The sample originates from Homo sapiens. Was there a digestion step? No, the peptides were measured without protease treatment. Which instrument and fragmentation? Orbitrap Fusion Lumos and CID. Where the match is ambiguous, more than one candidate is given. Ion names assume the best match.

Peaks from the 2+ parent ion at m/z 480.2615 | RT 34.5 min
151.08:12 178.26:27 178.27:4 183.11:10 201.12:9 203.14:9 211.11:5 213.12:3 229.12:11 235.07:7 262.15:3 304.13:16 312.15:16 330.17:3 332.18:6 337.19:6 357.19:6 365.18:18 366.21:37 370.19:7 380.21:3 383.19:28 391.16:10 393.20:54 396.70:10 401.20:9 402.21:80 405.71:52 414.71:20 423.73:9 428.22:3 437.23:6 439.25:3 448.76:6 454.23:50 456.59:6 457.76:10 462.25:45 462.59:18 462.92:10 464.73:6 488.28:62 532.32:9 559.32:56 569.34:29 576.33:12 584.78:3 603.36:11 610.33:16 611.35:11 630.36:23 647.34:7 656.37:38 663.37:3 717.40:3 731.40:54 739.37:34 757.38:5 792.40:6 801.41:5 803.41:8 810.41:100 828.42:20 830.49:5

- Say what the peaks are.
  y2 203.14
y3 332.18
y4 488.28
y5 559.32
y6 630.36
y7 731.40
y7^2 366.21
b2 229.12
b3 330.17
b4 401.20
b7 757.38
b8 828.42
b8^2 414.71
b2-H2O 211.11
b3-H2O 312.15
b4-H2O 383.19
b5-H2O 454.23
b6-H2O 610.33
b7-H2O 739.37
b7-H2O^2 370.19
b8-H2O 810.41
b8-H2O^2 405.71
a2 201.12
ARE internal 357.19
AARE internal 428.22

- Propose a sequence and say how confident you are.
  EVTAAREAL
Estimated confidence: 99%
Likely also present: GVM[Oxidation]SPPLSR, charge 2, m/z 480.25; its peaks: y2 262.15, b3 304.13, b4 391.16, y5 569.34, y6 656.37, y7 803.41